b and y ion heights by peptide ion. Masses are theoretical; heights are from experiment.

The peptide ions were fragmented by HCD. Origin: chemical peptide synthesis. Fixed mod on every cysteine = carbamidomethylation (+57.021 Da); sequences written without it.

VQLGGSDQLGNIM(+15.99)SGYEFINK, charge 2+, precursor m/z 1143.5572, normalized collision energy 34
147.113:13 <y1> | 228.134:100 <b2> | 261.156:73 <y2> | 341.218:11 <b3> | 374.240:30 <y3> |
398.240:5 <b4> | 521.308:49 <y4> | 650.351:27 <y5> | 657.320:4 <b7> | 785.379:8 <b8> |
813.414:9 <y6> | 870.436:23 <y7> | 898.463:6 <b9> | 955.484:5 <b10> | 957.468:36 <y8> |
1104.503:29 <y9> | 1182.611:4 <b12> | 1217.587:12 <y10> | 1331.630:10 <y11> | 1388.651:30 <y12> |
1501.736:16 <y13>

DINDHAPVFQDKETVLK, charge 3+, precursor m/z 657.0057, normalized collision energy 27
147.113:83 <y1> | 229.118:39 <b2> | 260.197:44 <y2> | 333.646:3 <b6²⁺> | 343.161:9 <b3> |
359.229:21 <y6²⁺> | 359.265:5 <y3> | 382.172:8 <b7²⁺> | 416.742:14 <y7²⁺> | 431.706:5 <b8²⁺> |
458.188:18 <b4> | 460.313:17 <y4> | 480.772:15 <y8²⁺> | 505.241:3 <b9²⁺> | 554.306:41 <y9²⁺> |
569.270:5 <b10²⁺> | 589.356:23 <y5> | 595.247:29 <b5> | 652.366:58 <y11²⁺> | 666.284:86 <b6> |
687.885:70 <y12²⁺> | 690.831:2 <b12²⁺> | 717.451:21 <y6> | 755.352:14 <b13²⁺> | 756.414:56 <y13²⁺> |
763.337:9 <b7> | 805.876:23 <b14²⁺> | 813.928:42 <y14²⁺> | 832.477:67 <y7> | 855.410:24 <b15²⁺> |
862.405:100 <b8> | 870.949:86 <y15²⁺> | 911.952:15 <b16²⁺> | 960.536:33 <y8> | 1009.474:33 <b9> |
1107.604:20 <y9> | 1137.532:17 <b10> | 1206.673:3 <y10> | 1252.559:14 <b11> | 1303.726:26 <y11> |
1374.763:5 <y12>

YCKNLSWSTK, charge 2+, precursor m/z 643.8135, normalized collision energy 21
324.101:100 <b2> | 562.282:67 <y9²⁺> | 835.431:67 <y7> | 963.526:100 <y8>

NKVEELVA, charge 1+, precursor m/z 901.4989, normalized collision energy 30
243.145:53 <b2> | 342.214:84 <b3> | 471.256:67 <b4> | 600.299:51 <b5> | 713.383:100 <b6> |
812.451:76 <b7>

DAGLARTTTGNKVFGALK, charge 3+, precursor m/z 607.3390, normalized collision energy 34
147.113:74 <y1> | 187.071:63 <b2> | 244.093:65 <b3> | 260.197:35 <y2> | 331.234:11 <y3> |
357.177:9 <b4> | 381.747:9 <y7²⁺> | 388.255:35 <y4> | 428.214:3 <b5> | 438.769:5 <y8²⁺> |
467.279:5 <y9²⁺> | 517.803:5 <y10²⁺> | 535.324:85 <y5> | 568.327:2 <y11²⁺> | 584.315:9 <b6> |
593.812:6 <b12²⁺> | 634.392:62 <y6> | 643.347:28 <b13²⁺> | 685.363:8 <b7> | 696.902:6 <y13²⁺> |
716.881:5 <b14²⁺> | 732.420:45 <y14²⁺> | 745.392:3 <b15²⁺> | 762.487:14 <y7> | 780.910:6 <b16²⁺> |
786.410:15 <b8> | 788.962:17 <y15²⁺> | 817.473:100 <y16²⁺> | 837.452:3 <b17²⁺> | 852.991:5 <y17²⁺> |
876.530:6 <y8> | 887.458:12 <b9> | 933.552:9 <y9> | 944.480:20 <b10> | 1034.599:3 <y10> |
1058.522:32 <b11> | 1186.617:8 <b12> | 1236.695:2 <y12>